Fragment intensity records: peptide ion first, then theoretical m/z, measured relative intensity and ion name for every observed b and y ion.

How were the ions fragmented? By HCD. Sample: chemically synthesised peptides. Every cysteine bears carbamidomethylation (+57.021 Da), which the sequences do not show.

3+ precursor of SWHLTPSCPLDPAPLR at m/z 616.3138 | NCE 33
BEGIN PEAKS
175.119 1445 y1
274.119 78 b2
277.176 583 y5^2
288.203 198 y2
313.158 66 b5^2
361.685 163 b6^2
385.256 846 y3
391.232 180 y7^2
405.201 93 b7^2
411.178 1378 b3
439.758 493 y8^2
456.293 405 y4
485.216 219 b8^2
524.262 869 b4
533.742 112 b9^2
553.346 10000 y5
563.290 2220 y10^2
625.309 2112 b5
668.373 1552 y6
722.362 119 b6
781.457 296 y7
787.411 203 y14^2
809.394 171 b7
878.509 1427 y8
969.425 939 b8
END PEAKS

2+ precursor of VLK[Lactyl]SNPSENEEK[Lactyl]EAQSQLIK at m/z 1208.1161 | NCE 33
BEGIN PEAKS
147.113 1654 y1
213.160 1477 b2
260.197 2474 y2
373.281 1602 y3
413.276 8945 b3
500.308 1793 b4
501.340 1927 y4
588.372 5625 y5
614.351 1223 b5
716.430 3225 y6
787.467 5273 y7
901.444 2896 y15^2
916.510 5474 y8
1116.626 3359 y9
1245.668 3674 y10
1374.711 1621 y11
1488.754 5059 y12
1617.797 1458 y13
1704.829 1222 y14
1801.881 10000 y15
END PEAKS

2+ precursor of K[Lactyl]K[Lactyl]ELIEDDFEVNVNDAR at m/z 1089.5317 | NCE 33
BEGIN PEAKS
175.119 4163 y1
246.156 8965 y2
401.239 6860 b2
475.226 1639 y4
530.282 10000 b3
574.294 1130 y5
643.366 3271 b4
688.337 3210 y6
787.406 1921 y7
1063.517 5918 y9
1178.544 2930 y10
1293.571 2622 y11
1422.613 8667 y12
1535.697 4573 y13
1648.781 2905 y14
1777.824 1598 y15
END PEAKS

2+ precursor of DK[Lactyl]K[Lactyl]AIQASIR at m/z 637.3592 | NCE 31
BEGIN PEAKS
175.119 4932 y1
288.203 1203 y2
316.150 6123 b2
344.211 260 y6^2
375.235 1356 y3
446.272 2366 y4
450.245 75 b7^2
479.788 491 y8^2
516.266 4827 b3
550.303 83 b9^2
574.331 4336 y5
579.846 419 y9^2
587.304 1578 b4
687.415 4644 y6
700.388 254 b5
758.452 10000 y7
828.446 57 b6
958.568 7847 y8
END PEAKS

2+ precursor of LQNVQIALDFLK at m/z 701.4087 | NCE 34
BEGIN PEAKS
147.113 4548 y1
242.150 10000 b2
260.197 3521 y2
356.193 5190 b3
407.265 3381 y3
455.261 2400 b4
522.292 1948 y4
635.376 2316 y5
706.413 4663 y6
819.497 3928 y7
947.556 3811 y8
1046.625 2217 y9
1160.667 6836 y10
END PEAKS

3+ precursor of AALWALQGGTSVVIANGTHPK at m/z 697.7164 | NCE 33
BEGIN PEAKS
143.081 2007 b2
147.113 2756 y1
244.166 3438 y2
256.166 4224 b3
327.172 432 y6^2
381.224 1259 y3
419.233 372 y8^2
442.245 3130 b4
513.282 2725 b5
539.294 2017 y5
626.366 1183 b6
653.337 4216 y6
669.362 1547 y14^2
724.374 10000 y7
733.392 585 y15^2
754.425 440 b7
789.934 2153 y16^2
825.452 945 y17^2
837.458 9023 y8
918.492 938 y18^2
936.526 8608 y9
1035.595 2617 y10
1056.547 469 b11
1122.627 2722 y11
1223.674 1249 y12
1280.696 2316 y13
1337.717 5039 y14
1465.776 698 y15
END PEAKS

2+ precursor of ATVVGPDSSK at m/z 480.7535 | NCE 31
BEGIN PEAKS
147.113 2399 y1
173.092 4055 b2
234.145 543 y2
272.160 2189 b3
295.643 172 y6^2
321.177 1399 y3
345.177 695 y7^2
371.229 417 b4
428.250 123 b5
436.204 254 y4
533.257 3420 y5
590.278 10000 y6
640.330 129 b7
689.346 9507 y7
788.415 5552 y8
889.463 332 y9
END PEAKS

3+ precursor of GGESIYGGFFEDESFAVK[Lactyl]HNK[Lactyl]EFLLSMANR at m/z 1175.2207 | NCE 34
BEGIN PEAKS
115.050 2262 b2
175.119 7847 y1
244.093 6729 b3
289.162 2327 y2
331.125 7266 b4
346.181 1648 y6^2
360.199 3989 y3
444.209 1624 b5
491.239 2832 y4
578.271 10000 y5
691.356 4841 y6
766.388 2871 y12^2
804.440 2421 y7
866.446 2273 y13^2
951.499 8066 y15^2
951.508 8066 y8
1080.551 4629 y9
1190.584 2332 y19^2
1280.667 3704 y10
1328.639 1882 y21^2
1394.710 9614 y11
1402.173 1628 y22^2
1459.195 2810 y24^2
1531.769 7070 y12
1540.727 2347 y25^2
1731.885 6860 y13
1830.953 1974 y14
1901.990 1750 y15
END PEAKS

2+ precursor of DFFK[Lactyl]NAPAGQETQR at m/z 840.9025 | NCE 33
BEGIN PEAKS
175.119 920 y1
263.103 1404 b2
303.178 258 y2
404.225 530 y3
410.171 460 b3
443.723 214 y8^2
533.268 614 y4
610.287 356 b4
661.326 105 y5
718.348 1119 y6
789.385 562 y7
795.367 625 b6
886.438 10000 y8
957.475 2744 y9
1071.518 4321 y10
1271.634 1066 y11
1418.702 169 y12
END PEAKS

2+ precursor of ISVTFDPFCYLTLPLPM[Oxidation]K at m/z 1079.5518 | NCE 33
BEGIN PEAKS
147.113 3464 y1
201.123 6763 b2
294.148 1835 y2
391.201 10000 y3
401.239 1215 b4
548.308 1050 b5
601.338 6069 y5
714.422 1328 y6
928.554 1267 y8
1557.766 4480 b13
END PEAKS

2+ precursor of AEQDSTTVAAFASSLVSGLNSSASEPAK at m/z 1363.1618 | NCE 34
BEGIN PEAKS
147.113 1976 y1
201.087 1740 b2
218.150 787 y2
315.203 10000 y3
329.146 1268 b3
444.173 3196 b4
444.245 780 y4
531.205 1246 b5
531.277 3179 y5
602.314 2094 y6
689.346 2413 y7
776.378 2238 y8
890.421 3328 y9
903.405 1081 b9
974.443 1318 b10
1060.527 3206 y11
1147.559 7417 y12
1246.627 3052 y13
1446.743 1790 y15
1533.776 2234 y16
1604.813 2295 y17
1751.881 1471 y18
1822.918 1962 y19
1893.955 1366 y20
END PEAKS

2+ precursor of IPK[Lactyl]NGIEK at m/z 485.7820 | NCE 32
BEGIN PEAKS
147.113 1543 y1
211.144 202 b2
380.714 87 y6^2
389.239 180 y3
411.260 241 b3
429.240 10000 y7^2
446.261 157 y4
525.303 10 b4
560.304 816 y5
582.325 731 b5
695.409 78 b6
760.420 991 y6
824.451 130 b7
857.473 2668 y7
END PEAKS

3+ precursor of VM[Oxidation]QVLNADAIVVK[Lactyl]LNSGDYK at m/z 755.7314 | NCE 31
BEGIN PEAKS
147.113 2047 y1
247.111 1117 b2
310.176 5054 y2
375.170 269 b3
425.203 608 y3
474.238 1920 b4
482.225 2114 y4
548.288 1829 y9^2
569.257 3760 y5
587.322 1814 b5
597.822 1300 y10^2
683.299 2393 y6
701.365 519 b6
747.396 278 y13^2
772.402 271 b7
796.384 10000 y7
887.429 1500 b8
896.478 172 y16^2
958.466 4438 b9
996.500 5156 y8
1071.550 2166 b10
1083.559 665 y19^2
1095.568 8843 y9
1170.619 2107 b11
1194.636 4478 y10
1378.758 459 y12
1469.803 408 b13
END PEAKS

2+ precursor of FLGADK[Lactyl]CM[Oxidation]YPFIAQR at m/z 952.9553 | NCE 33
BEGIN PEAKS
175.119 3853 y1
261.160 2236 b2
303.178 1617 y2
318.181 2874 b3
374.215 7607 y3
487.299 1703 y4
731.420 10000 y6
894.483 5010 y7
1041.519 2124 y8
END PEAKS